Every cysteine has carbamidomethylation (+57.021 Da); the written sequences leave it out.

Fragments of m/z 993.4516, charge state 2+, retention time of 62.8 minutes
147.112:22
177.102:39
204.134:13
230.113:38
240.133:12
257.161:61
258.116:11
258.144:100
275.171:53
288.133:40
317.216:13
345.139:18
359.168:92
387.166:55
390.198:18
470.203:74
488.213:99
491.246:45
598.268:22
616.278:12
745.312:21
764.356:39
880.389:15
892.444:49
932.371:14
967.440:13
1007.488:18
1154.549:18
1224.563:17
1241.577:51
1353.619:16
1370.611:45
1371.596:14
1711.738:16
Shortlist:
  (-17.03)-QAGFTQESFDKCLTDQK [almost certain]
Molecular formula: C85H128N22O31S
Calculated monoisotopic mass: 1984.8837 Da
Error: +2.5 ppm
Share of listed intensity explained: 83%
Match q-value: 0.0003
Peak assignments:
| m/z | ion |
|---|---|
| 147.112 | y1 |
| 230.113 | TQ internal |
| 257.161 | y2-H2O |
| 258.144 | y2-NH3 |
| 275.171 | y2 |
| 345.139 | QES internal |
| 359.168 | a4 |
| 387.166 | b4 |
| 390.198 | y3 |
| 470.203 | b5-H2O |
| 488.213 | b5 |
| 491.246 | y4 |
| 598.268 | b6-H2O |
| 616.278 | b6 |
| 745.312 | b7 |
| 764.356 | y6 |
| 892.444 | y7 |
| 1007.488 | y8 |
| 1154.549 | y9 |
| 1224.563 | y10-NH3 |
| 1241.577 | y10 |
| 1370.611 | y11 |
| 1711.738 | b15 |

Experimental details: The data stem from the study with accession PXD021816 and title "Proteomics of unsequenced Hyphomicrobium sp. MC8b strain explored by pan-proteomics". The sample originates from Hyphomicrobium sp. MC8b. Sample details: strain: MC8b; material: cells; medium: mineral minimal medium; time: exponential phase; genome: PRJEB40967. Peptides were produced with trypsin as the protease. What were the spectra measured on? Q Exactive HF.